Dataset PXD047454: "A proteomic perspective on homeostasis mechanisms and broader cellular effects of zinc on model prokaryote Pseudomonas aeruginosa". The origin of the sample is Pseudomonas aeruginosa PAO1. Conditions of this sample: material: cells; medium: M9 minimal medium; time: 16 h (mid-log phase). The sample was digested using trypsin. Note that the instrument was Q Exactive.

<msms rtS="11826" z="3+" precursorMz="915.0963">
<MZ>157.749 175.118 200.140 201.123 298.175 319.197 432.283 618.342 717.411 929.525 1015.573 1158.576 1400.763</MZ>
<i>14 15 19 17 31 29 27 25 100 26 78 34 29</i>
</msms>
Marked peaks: y(3) +TAK = 319.197, y(4) +L = 432.283, y(6) +AD = 618.342, y(7) +V = 717.411, y(10) +AQV = 1015.573, b(2) +LS = 201.123, y(2)-H2O = 200.140
Possible peptides:
  LSMADVM(ox)GESAYNDDLAQVVADLTAK | 0.35
  LSM(ox)ADVMGESAYNDDLAQVVADLTAK | 0.20
The fragments leave the site open.